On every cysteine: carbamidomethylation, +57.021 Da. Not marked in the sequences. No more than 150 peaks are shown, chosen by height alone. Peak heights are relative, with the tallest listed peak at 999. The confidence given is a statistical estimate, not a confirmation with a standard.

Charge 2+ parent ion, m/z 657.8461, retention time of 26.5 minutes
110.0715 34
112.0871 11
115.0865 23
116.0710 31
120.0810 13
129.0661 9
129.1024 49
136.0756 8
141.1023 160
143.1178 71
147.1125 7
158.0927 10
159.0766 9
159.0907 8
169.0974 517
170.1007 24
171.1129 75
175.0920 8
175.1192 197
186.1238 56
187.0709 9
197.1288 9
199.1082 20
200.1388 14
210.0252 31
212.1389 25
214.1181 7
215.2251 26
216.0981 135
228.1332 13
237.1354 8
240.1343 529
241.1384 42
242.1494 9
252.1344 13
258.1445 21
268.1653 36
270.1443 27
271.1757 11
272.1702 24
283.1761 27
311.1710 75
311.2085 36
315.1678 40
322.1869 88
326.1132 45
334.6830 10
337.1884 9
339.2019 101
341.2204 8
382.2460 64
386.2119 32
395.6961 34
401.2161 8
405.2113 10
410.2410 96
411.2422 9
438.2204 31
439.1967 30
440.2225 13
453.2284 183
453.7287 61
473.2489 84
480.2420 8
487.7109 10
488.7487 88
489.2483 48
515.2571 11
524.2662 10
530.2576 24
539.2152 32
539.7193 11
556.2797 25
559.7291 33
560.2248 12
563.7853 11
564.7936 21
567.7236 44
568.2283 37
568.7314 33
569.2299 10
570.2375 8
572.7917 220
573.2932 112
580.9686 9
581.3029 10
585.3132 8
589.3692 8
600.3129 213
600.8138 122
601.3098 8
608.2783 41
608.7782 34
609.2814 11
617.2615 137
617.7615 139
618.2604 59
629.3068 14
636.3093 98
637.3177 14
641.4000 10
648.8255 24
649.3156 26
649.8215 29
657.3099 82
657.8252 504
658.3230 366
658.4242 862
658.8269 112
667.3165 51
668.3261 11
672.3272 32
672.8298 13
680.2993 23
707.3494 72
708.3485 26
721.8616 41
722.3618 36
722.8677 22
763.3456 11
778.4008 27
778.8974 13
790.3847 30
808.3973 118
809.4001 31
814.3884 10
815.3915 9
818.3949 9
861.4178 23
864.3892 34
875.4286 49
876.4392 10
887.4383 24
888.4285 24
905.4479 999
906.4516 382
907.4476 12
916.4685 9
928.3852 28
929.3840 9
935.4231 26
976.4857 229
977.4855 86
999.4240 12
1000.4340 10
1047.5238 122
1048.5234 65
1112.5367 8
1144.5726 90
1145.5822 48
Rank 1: VAPAAPTAYSGGRP
Chance of being right: 0.99
Alternatives: n/a
Chemical formula: C58H91N17O18 | Mass error: +3.7 ppm | From protein: Acetylglutamate kinase (argB, Q0RFA8) | Observed mass: 1313.678 Da
Assignments: 112.09 = imm R-NH3 | 116.07 = y1 | 136.08 = imm Y | 141.10 = internal AP-CO | 143.12 = a2 | 169.10 = internal AP | 170.10 = internal AP isotope | 171.11 = b2 | 199.11 = internal PT | 240.13 = internal APA | 241.14 = internal APA isotope | 252.13 = internal APT-H2O | 268.17 = b3 | 270.14 = internal APT | 272.17 = y2 | 311.17 = internal APAA | 311.21 = a4 | 337.19 = internal PAAP | 339.20 = b4 | 382.25 = a5 | 386.21 = y4 | 395.70 = y8-H2O++ | 410.24 = b5 | 411.24 = b5 isotope | 453.23 = y9++ | 453.73 = y9++ isotope | 473.25 = y5 | 488.75 = y10++ | 489.25 = y10++ isotope | 515.26 = y11-H2O++ | 524.27 = y11++ | 563.79 = y12-H2O++ | 572.79 = y12++ | 573.29 = y12++ isotope | 600.31 = b13++ | 600.81 = b13++ isotope | 601.31 = b13++ 2nd isotope | 636.31 = y6 | 637.32 = y6 isotope | 707.35 = y7 | 708.35 = y7 isotope | 790.38 = y8-H2O | 808.40 = y8 | 809.40 = y8 isotope | 887.44 = y9-H2O | 888.43 = y9-NH3 | 905.45 = y9 | 906.45 = y9 isotope | 907.45 = y9 2nd isotope | 976.49 = y10 | 977.49 = y10 isotope | 1047.52 = y11 | 1048.52 = y11 isotope | 1144.57 = y12 | 1145.58 = y12 isotope
Likely co-fragmented peptide: TNVATM(+15.99)GADDFR [z=2] - 175.12 = y1 | 216.10 = b2 | 315.17 = b3 | 322.19 = y2 | 680.30 = y6 | 928.39 = y8 | 999.42 = y9

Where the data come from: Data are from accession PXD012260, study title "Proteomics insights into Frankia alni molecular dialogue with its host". Source organism: Frankia alni ACN14a. Conditions of this sample: strain: ACN14a. Digestion of the proteins employed trypsin. Run on Q Exactive.